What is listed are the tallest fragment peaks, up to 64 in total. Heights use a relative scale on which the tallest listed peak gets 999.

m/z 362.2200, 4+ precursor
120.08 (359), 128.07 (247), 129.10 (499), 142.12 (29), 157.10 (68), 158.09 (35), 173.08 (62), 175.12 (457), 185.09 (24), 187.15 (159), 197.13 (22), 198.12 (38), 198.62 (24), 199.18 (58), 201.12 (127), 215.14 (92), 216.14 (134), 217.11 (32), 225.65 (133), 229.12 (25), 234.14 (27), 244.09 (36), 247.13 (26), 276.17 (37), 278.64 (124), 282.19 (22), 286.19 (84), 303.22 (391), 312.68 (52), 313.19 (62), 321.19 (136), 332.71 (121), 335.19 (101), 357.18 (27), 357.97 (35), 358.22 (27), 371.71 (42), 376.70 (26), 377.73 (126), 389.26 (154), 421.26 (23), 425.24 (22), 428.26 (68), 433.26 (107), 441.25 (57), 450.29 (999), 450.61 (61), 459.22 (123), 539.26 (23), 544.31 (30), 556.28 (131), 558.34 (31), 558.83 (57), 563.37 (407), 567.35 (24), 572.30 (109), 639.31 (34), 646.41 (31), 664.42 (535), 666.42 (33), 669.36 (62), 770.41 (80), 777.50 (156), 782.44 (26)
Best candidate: PSKQDILTIFKR
Confidence: 99%
Next best: none
Modified residues: none
Formula: C66H112N18O18
Theoretical neutral mass: 1444.8402 Da
Backbone bonds with an ion: 10 of 11
From protein: ADP-ribosylation factor GTPase-activating protein 3 (ARFGAP3, Q9NP61)
Position in protein: 4-15
Measured neutral mass: 1444.851 Da
Order taken from the database: P1-S2
What each peak is: 450.29 -> y3+, 664.42 -> y5+, 175.12 -> y1+, 563.37 -> y4+, 303.22 -> y2+, 120.08 -> imm(F), 187.15 -> internal-LT-CO, 777.50 -> y6+, 389.26 -> y6++, 216.14 -> internal-SK, 225.65 -> y3++, 556.28 -> b5+, 201.12 -> internal-DI-CO, 278.64 -> b5++, 459.22 -> internal-SKQD, 332.71 -> y5++, 433.26 -> y3-NH3+, 335.19 -> b6++, 215.14 -> internal-LT, 286.19 -> y2-NH3+, 157.10 -> b3++, 313.19 -> b3+, 669.36 -> b6+, 558.83 -> y9-NH3++, 441.25 -> b4+, 198.12 -> internal-SK-H2O, 276.17 -> internal-FK, 244.09 -> internal-QD, 357.97 -> precursor-NH3++++, 158.09 -> y1-NH3+, 646.41 -> y5-H2O+, 558.34 -> y9-H2O++, 357.18 -> internal-QDI, 358.22 -> precursor-NH3++++ isotope, 229.12 -> internal-DI, 185.09 -> b2+, 421.26 -> y10+++, 197.13 -> internal-LT-H2O, 282.19 -> y4++

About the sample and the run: The sample was obtained from Homo sapiens. Method used for fragmentation: HCD.